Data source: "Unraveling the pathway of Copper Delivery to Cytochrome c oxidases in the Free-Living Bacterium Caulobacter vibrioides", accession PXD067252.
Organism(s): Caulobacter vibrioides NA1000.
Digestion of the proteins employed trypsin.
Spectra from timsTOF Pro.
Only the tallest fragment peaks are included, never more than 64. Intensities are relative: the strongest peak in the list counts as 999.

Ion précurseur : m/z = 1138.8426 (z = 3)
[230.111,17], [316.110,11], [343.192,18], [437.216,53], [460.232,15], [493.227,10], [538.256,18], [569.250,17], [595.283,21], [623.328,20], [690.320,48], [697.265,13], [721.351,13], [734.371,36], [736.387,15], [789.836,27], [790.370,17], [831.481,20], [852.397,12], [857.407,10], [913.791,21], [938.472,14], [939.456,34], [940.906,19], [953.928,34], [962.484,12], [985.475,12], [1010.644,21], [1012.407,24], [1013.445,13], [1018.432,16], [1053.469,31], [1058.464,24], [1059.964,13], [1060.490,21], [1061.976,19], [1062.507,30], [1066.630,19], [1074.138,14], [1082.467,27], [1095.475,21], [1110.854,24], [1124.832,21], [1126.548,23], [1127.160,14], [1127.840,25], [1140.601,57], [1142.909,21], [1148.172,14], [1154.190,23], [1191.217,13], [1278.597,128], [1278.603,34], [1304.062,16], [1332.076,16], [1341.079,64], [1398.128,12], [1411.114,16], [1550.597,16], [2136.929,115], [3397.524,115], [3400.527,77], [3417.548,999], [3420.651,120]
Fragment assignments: 437.216 -> y(3) +FDR | 595.283 -> y(5) +SA | 938.472 -> y(8) +ETL | 1053.469 -> y(9) +D | 1278.597 -> y(11) +PQ | 690.320 -> y(12)²⁺ +T | 790.370 -> y(14)²⁺ +AE | 1341.079 -> y(23)²⁺ | 1058.464 -> y(27)³⁺ | 343.192 -> b(3) +LQT | 734.371 -> b(6) +DYI | 962.484 -> b(8) +DL | 953.928 -> b(16)²⁺ | 1018.432 -> b(17)²⁺ +E | 2136.929 -> b(18) +T | 1332.076 -> y(23)-H2O²⁺ | 852.397 -> b(14)-NH3²⁺ | 1059.964 -> b(18)-H2O²⁺ | 493.227 -> internal-TDYI
Best match: LQTDYIDLYQSHQDDAETPQDETLSAFDR - 90%
Formula: C146H216N38O57; Precursor mass error: -3.3 ppm; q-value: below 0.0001